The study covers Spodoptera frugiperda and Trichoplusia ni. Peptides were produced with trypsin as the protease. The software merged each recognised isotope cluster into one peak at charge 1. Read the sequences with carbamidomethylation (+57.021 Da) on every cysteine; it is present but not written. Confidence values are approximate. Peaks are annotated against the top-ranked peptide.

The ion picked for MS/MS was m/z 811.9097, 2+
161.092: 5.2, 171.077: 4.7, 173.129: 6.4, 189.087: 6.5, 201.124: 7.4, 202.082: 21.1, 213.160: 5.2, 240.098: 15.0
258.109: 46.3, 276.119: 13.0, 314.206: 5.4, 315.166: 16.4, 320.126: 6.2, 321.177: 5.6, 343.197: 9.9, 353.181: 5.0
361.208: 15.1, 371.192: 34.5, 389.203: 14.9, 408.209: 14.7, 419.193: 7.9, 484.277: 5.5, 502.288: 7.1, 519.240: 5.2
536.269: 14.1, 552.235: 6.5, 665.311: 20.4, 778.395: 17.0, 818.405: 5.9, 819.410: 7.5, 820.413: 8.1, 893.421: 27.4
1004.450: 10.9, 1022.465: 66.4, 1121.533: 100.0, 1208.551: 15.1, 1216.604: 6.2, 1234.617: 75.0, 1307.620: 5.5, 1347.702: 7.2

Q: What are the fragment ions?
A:
* 321.177 = y3
* 408.209 = y4
* 536.269 = y5
* 665.311 = y6
* 778.395 = y7
* 893.421 = y8
* 1022.465 = y9
* 1121.533 = y10
* 1234.617 = y11
* 1347.702 = y12
* 189.087 = b2
* 276.119 = b3
* 389.203 = b4
* 502.288 = b5
* 519.240 = y5-NH3
* 1004.450 = y9-H2O
* 1216.604 = y11-H2O
* 171.077 = b2-H2O
* 258.109 = b3-H2O
* 371.192 = b4-H2O
* 484.277 = b5-H2O
* 161.092 = a2
* 361.208 = a4
* 173.129 = int. SI-CO
* 201.124 = int. SI
* 213.160 = int. IV
* 314.206 = int. SII

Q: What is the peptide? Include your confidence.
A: TSSIIVEDIEQSSSK [very high, 99%]

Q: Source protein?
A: Nucleolar protein dao-5-like (LOC113504951, A0A7E5WR87, Trichoplusia ni), residues 184 to 198.

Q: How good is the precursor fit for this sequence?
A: By calculation the m/z is 811.9096, which means an error of +0.1 ppm.

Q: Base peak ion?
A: Ion: y10. m/z: 1121.533. Corresponds to the last 10 residues (VEDIEQSSSK), charge 1+.